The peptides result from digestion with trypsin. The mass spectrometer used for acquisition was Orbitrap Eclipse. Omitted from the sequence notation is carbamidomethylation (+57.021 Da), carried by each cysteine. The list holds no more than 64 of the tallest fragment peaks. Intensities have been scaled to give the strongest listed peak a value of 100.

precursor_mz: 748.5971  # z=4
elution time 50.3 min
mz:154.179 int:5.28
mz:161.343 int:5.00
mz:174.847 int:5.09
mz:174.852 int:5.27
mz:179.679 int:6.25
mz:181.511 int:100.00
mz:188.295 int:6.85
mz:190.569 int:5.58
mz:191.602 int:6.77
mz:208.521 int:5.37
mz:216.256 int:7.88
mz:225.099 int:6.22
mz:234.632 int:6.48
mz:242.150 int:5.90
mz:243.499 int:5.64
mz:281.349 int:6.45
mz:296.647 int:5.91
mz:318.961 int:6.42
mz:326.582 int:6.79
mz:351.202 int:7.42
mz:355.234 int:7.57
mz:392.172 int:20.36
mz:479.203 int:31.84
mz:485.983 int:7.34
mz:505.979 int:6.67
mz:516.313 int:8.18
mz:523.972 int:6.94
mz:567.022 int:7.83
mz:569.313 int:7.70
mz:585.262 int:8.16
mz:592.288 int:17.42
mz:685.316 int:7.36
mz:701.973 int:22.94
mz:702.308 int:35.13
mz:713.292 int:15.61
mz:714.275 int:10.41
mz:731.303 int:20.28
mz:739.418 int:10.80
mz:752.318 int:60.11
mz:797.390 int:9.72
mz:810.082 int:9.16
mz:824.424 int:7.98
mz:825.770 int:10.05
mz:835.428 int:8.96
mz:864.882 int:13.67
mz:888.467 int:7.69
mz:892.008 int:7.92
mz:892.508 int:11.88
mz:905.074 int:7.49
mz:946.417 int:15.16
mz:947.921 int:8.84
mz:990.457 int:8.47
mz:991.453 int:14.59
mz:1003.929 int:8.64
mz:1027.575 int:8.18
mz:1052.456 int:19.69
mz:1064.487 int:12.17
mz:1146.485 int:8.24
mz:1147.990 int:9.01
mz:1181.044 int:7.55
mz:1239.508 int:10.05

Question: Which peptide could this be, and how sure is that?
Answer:
* LAGLMTIGMPDYSSRPECFICLSGCR (prob. 99%)

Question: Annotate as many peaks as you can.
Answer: 392.172 = y_3, 479.203 = y_4, 592.288 = y_5, 296.647 = y_5^2, 752.318 = y_6, 864.882 = y_14^2, 946.417 = y_15^2, 1003.929 = y_16^2, 1052.456 = y_17^2, 701.973 = y_17^3, 1146.485 = y_19^2, 242.150 = b_3, 355.234 = b_4, 888.467 = b_9, 797.390 = b_15^2, 990.457 = b_18^2, 569.313 = b_6-18, 739.418 = b_8-18, 702.308 = y_17^3 13C

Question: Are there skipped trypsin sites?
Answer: It has none.

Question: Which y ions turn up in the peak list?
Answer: y3, y4, y5, y6, y14, y15, y16, y17 and y19.

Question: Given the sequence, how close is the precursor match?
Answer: We calculate m/z 748.5968, so the error is +0.4 ppm.